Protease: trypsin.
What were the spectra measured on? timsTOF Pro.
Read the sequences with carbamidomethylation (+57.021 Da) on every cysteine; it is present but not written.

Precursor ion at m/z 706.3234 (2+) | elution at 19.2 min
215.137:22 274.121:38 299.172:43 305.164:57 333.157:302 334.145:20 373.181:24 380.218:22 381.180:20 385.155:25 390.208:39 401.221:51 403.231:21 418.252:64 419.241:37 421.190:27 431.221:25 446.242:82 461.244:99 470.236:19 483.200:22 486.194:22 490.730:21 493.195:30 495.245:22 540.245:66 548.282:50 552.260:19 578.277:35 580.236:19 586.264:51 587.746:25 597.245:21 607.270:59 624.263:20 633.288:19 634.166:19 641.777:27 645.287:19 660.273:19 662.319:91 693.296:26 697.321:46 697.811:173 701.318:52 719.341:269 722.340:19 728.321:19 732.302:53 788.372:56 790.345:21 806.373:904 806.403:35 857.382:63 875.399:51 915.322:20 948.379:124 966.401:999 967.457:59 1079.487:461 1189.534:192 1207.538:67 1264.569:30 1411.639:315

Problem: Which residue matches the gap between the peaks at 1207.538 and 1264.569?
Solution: For a gap of 57.031, the match is glycine (G), with residue mass 57.021.

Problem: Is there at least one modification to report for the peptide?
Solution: None.

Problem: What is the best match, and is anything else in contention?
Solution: FGQLCSGNSANTR (confident)

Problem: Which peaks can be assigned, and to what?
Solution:
- 966.40: y9
- 806.37: y8
- 1079.49: y10
- 1411.64: prec
- 333.16: b3
- 719.34: y7
- 1189.53: y11-H2O
- 697.81: prec-NH3 2+
- 948.38: y9-H2O
- 461.24: y4
- 662.32: y6
- 446.24: b4
- 1207.54: y11
- 540.25: y10 2+
- 305.16: a3
- 788.37: y8-H2O
- 732.30: b7-H2O
- 548.28: y5
- 697.32: prec-H2O 2+
- 299.17: int(GQL)
- 390.21: y3
- 274.12: int(LC)
- 1264.57: y12
- 693.30: b6
- 373.18: y3-NH3
- 645.29: y6-NH3

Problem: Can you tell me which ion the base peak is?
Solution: m/z 966.401 is due to y9, that is, the last 9 residues (CSGNSANTR), charge 1+.

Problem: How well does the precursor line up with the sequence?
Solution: theoretical_mz=706.3228; error=+0.9 ppm.

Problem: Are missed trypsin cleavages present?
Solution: No, none.

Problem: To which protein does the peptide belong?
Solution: Leukocyte cell derived chemotaxin 2, tandem duplicate 1 (LOC116059251, A0A8C9XWS8, Sander lucioperca), residues 198 to 210.